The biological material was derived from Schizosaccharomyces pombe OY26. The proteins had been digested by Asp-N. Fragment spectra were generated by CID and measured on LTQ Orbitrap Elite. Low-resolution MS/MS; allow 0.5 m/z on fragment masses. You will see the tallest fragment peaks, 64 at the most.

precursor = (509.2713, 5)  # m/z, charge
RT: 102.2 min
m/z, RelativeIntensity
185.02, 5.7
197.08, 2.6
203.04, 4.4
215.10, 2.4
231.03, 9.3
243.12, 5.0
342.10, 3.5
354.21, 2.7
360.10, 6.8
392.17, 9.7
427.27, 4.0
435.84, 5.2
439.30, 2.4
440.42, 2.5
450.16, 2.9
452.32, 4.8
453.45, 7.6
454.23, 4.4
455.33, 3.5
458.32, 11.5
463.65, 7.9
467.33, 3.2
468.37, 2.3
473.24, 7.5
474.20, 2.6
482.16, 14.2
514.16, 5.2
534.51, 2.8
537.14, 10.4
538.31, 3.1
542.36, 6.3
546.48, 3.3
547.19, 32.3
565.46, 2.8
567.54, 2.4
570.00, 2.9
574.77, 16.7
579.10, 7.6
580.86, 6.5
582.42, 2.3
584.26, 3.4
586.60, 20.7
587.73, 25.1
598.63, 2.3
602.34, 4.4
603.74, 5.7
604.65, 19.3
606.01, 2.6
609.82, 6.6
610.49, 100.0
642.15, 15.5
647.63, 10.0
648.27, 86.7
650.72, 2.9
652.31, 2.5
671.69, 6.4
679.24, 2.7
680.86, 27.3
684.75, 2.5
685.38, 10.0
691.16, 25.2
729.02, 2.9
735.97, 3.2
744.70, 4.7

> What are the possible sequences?
1. DDELEIARIQGETFFKTVFRK, probability 99%

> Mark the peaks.
610.49 (y15+++), 680.86 (y11++), 691.16 (y17+++), 587.73 (y9++), 586.60 (y14+++), 537.14 (y8++), 685.38 (b12++), 231.03 (b2), 473.24 (b4), 360.10 (b3), 602.34 (b5), 203.04 (a2), 474.20 (b4 13C)

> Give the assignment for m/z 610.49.
m/z 610.49 represents y15+++, namely the last 15 residues (ARIQGETFFKTVFRK), charge 3+.

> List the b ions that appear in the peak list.
b2, b3, b4, b5 and b12.